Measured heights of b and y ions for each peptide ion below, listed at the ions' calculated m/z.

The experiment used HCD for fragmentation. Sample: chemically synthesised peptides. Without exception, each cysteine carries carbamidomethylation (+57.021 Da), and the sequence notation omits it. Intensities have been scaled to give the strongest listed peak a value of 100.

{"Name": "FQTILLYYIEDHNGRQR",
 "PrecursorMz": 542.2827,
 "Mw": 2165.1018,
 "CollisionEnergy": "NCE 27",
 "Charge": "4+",
 "masses": [175.119,276.134,375.523,377.182,384.205,429.878,441.718,484.232,490.266,506.239,521.927,559.622,562.781,603.350,630.999,644.313,716.434,725.845,782.387,838.929,879.497,895.471],
 "heights": [6,25,12,9,22,12,11,19,6,47,5,5,75,11,7,100,10,99,34,48,7,5],
 "ion": ["y1","b2","y9^3+","b3","y6^2+","y10^3+","y7^2+","y11^3+","b4","y8^2+","y12^3+","y13^3+","y9^2+","b5","y15^3+","y10^2+","b6","y11^2+","y12^2+","y13^2+","b7","y14^2+"]}

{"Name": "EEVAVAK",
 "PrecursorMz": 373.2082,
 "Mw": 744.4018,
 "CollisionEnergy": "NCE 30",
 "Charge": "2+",
 "masses": [147.113,218.150,244.166,259.092,317.218,388.255,487.324,616.366],
 "heights": [46,98,13,10,41,100,54,19],
 "ion": ["y1","y2","y5^2+","b2","y3","y4","y5","y6"]}

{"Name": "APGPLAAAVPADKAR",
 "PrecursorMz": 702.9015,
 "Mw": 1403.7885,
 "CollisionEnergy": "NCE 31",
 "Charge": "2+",
 "masses": [169.097,175.119,226.119,246.156,323.171,374.251,436.255,485.277,489.278,507.293,560.315,578.330,590.346,618.857,649.367,657.368,667.383,748.435,756.436,827.473,898.510,969.548,1031.552,1082.632,1179.684,1236.706],
 "heights": [16,18,11,2,3,30,37,7,6,35,5,22,29,38,13,100,65,18,39,64,92,53,5,10,8,36],
 "ion": ["b2","y1","b3","y2","b4","y3","b5","y10^2+","y4","b6","y5","b7","y12^2+","y13^2+","b8","y6","y14^2+","b9","y7","y8","y9","y10","b12","y11","y12","y13"]}

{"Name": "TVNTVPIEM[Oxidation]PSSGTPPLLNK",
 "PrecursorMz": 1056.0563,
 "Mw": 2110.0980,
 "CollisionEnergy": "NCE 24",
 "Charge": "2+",
 "masses": [147.113,201.123,261.156,315.166,374.240,416.214,515.282,555.811,584.377,612.335,629.329,681.429,693.850,725.419,782.477,798.919,839.499,848.453,854.462,898.977,926.531,955.998,1001.497,1013.563,1110.615,1257.651,1386.693,1430.683,1499.777,1596.830,1695.899,1737.873,1796.946,1850.957],
 "heights": [1,3,6,9,3,24,19,1,2,1,1,27,1,1,1,65,3,5,1,1,2,2,3,1,21,8,6,3,2,100,2,1,1,1],
 "ion": ["y1","b2","y2","b3","y3","b4","b5","y11^2+","y5","b6","y12^2+","y6","y13^2+","b7","y7","y15^2+","y8","y16^2+","b8","y17^2+","y9","y18^2+","b9","y10","y11","y12","y13","b14","y14","y15","y16","b17","y17","b18"]}

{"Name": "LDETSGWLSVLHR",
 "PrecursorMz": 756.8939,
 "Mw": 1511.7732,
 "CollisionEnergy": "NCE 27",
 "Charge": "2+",
 "masses": [175.119,229.118,312.178,358.161,425.262,455.767,459.209,484.277,524.330,527.793,546.241,578.317,603.262,611.362,642.838,700.352,724.446,789.341,902.425,910.526,967.547,989.457,1054.579,1088.526,1155.627,1201.610,1284.670,1338.669,1399.696],
 "heights": [33,44,43,29,55,2,18,6,24,14,8,34,7,99,55,35,100,20,13,41,89,3,83,3,37,3,14,10,6],
 "ion": ["y1","b2","y2","b3","y3","y7^2+","b4","y8^2+","y4","y9^2+","b5","y10^2+","b6","y5","y11^2+","y12^2+","y6","b7","b8","y7","y8","b9","y9","b10","y10","b11","y11","b12","y12"]}

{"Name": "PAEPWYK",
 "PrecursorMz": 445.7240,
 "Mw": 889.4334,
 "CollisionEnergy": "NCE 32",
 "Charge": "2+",
 "masses": [147.113,169.097,297.158,298.140,310.176,496.255,581.272,593.308,722.351,744.335,793.388],
 "heights": [32,62,2,46,58,18,8,100,13,2,52],
 "ion": ["y1","b2","y4^2+","b3","y2","y3","b5","y4","y5","b6","y6"]}

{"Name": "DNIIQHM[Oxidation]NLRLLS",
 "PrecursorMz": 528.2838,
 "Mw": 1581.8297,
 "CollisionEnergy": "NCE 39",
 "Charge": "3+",
 "masses": [106.050,110.071,219.134,230.077,343.161,456.245,488.319,500.274,564.303,601.403,620.845,626.317,677.387,715.446,862.482,999.540],
 "heights": [37,63,6,100,9,3,19,33,3,10,9,2,6,25,18,17],
 "ion": ["y1","imm. H","y2","b2","b3","b4","y4","y8^2+","y9^2+","y5","y10^2+","b10^2+","y11^2+","y6","y7","y8"]}

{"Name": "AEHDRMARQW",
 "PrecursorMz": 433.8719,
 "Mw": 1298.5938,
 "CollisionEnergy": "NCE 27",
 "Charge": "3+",
 "masses": [201.087,205.097,333.156,338.146,346.171,370.661,406.179,424.221,453.173,481.735,484.230,489.257,548.259,550.264,560.294,609.274,614.786,691.334],
 "heights": [7,2,1,2,1,1,1,11,1,21,2,1,2,100,2,1,32,2],
 "ion": ["b2","y1","y2","b3","y5^2+","b6^2+","b7^2+","y6^2+","b4","y7^2+","b8^2+","y3","b9^2+","y8^2+","y4","b5","y9^2+","y5"]}

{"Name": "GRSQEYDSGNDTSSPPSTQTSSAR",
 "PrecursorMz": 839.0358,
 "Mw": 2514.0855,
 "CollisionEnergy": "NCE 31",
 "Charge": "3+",
 "masses": [175.119,333.188,420.220,429.220,467.733,516.259,521.268,558.263,559.775,605.242,649.326,655.766,721.326,750.374,836.353,837.406,923.385,934.459,980.407,1031.512,1094.450,1118.544,1151.489,1205.576,1209.477,1306.623,1310.524,1397.556,1484.588],
 "heights": [5,2,2,2,21,100,7,8,4,4,6,2,7,7,17,11,7,37,6,63,5,14,1,12,12,2,2,4,12],
 "ion": ["y1","y3","y4","b4","y9^2+","y10^2+","y5","b5","y11^2+","b11^2+","y6","b12^2+","b6","y7","b7","y8","b8","y9","b9","y10","b10","y11","y22^2+","y12","b11","y13","b12","b13","b14"]}